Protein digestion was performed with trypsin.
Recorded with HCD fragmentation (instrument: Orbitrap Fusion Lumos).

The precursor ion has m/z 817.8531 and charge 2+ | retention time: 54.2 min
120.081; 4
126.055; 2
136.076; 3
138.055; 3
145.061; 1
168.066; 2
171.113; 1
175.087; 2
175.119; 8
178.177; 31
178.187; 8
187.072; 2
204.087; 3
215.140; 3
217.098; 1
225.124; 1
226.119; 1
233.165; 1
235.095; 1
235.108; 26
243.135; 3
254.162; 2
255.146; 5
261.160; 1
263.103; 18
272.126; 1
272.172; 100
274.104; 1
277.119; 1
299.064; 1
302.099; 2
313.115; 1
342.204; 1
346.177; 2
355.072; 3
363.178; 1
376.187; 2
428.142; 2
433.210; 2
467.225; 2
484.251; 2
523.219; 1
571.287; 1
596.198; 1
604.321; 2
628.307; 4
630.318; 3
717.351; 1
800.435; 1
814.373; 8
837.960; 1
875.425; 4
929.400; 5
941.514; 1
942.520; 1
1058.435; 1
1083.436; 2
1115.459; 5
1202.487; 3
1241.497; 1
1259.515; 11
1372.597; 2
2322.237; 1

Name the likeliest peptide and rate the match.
{"DFLGSGEDGEGSPDPR": 0.99}

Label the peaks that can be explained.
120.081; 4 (imm. F)
126.055; 2 (?)
136.076; 3 (?)
138.055; 3 (?)
145.061; 1 (internal-GS)
168.066; 2 (?)
171.113; 1 (internal-LG)
175.087; 2 (?)
175.119; 8 (y1)
178.177; 31 (?)
178.187; 8 (?)
187.072; 2 (internal-GE)
204.087; 3 (?)
215.140; 3 (?)
217.098; 1 (?)
225.124; 1 (?)
226.119; 1 (?)
233.165; 1 (internal-FL-CO)
235.095; 1 (?)
235.108; 26 (a2)
243.135; 3 (?)
254.162; 2 (y2-H2O)
255.146; 5 (y2-NH3)
261.160; 1 (internal-FL)
263.103; 18 (b2)
272.126; 1 (?)
272.172; 100 (y2)
274.104; 1 (internal-SGE)
277.119; 1 (?)
299.064; 1 (?)
302.099; 2 (internal-GED)
313.115; 1 (?)
342.204; 1 (?)
346.177; 2 (?)
355.072; 3 (?)
363.178; 1 (?)
376.187; 2 (b3)
428.142; 2 (?)
433.210; 2 (b4)
467.225; 2 (y4-NH3)
484.251; 2 (y4)
523.219; 1 (?)
571.287; 1 (y5)
596.198; 1 (?)
604.321; 2 (?)
628.307; 4 (y6)
630.318; 3 (?)
717.351; 1 (?)
800.435; 1 (?)
814.373; 8 (y8)
837.960; 1 (?)
875.425; 4 (?)
929.400; 5 (y9)
941.514; 1 (?)
942.520; 1 (?)
1058.435; 1 (y10)
1083.436; 2 (?)
1115.459; 5 (y11)
1202.487; 3 (y12)
1241.497; 1 (y13-H2O)
1259.515; 11 (y13)
1372.597; 2 (y14)
2322.237; 1 (?)

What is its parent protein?
Striatin-4 (Strn4, P58404, Mus musculus), residues 320 to 335.

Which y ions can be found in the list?
y1, y2, y4, y5, y6, y8, y9, y10, y11, y12, y13 and y14.

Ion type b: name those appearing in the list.
b2, b3 and b4.